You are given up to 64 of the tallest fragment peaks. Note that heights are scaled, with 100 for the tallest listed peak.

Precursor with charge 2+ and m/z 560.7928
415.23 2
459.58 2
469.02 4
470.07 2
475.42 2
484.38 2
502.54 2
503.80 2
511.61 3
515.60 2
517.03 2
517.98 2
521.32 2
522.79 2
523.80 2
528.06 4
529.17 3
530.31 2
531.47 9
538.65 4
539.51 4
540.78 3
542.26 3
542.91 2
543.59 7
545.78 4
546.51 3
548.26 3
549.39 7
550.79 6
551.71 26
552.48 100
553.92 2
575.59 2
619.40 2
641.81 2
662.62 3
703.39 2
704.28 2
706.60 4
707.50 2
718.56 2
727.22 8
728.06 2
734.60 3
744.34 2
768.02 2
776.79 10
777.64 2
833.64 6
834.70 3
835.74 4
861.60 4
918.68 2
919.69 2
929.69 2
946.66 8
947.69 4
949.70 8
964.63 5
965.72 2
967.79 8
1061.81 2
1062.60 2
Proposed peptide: REEMSTVLR
Assignment confidence: very strong, 99%
PTMs: none
Theoretical neutral mass: 1119.5706 Da
Mass error: +0.4 ppm
Explained intensity: 17%
Observed mass: 1119.571 Da
Peak annotations: 551.71 [parent-H2O 2+], 833.64 [b7], 964.63 [y8], 835.74 [y7], 706.60 [y6], 834.70 [b7 isotope], 546.51 [b4], 734.60 [b6], 965.72 [y8 isotope], 707.50 [y6 isotope]

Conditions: The analysed material came from Selaginella moellendorffii. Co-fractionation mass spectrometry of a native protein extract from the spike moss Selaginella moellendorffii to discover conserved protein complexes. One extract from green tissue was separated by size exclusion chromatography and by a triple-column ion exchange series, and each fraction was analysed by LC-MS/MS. Native extract in Tris/NaCl/NP40 buffer; SEC or triple-column ion exchange (PolyWax, PolyWax, PolyCAT) HPLC fractionation; SP3 or ultrafiltration buffer exchange, reduction/alkylation, trypsin digest, C18 desalting; 75 min data-dependent LC-MS/MS on Orbitrap Fusion/Lumos. Experimental condition: run type: fraction series; material: green tissue; extract: native protein extract, size exclusion chromatography; fraction: SEC fraction 05. The protein sample was treated with trypsin for digestion. Which instrument? Orbitrap Fusion Lumos. Fragments were measured at unit resolution, so match them within 0.5 m/z.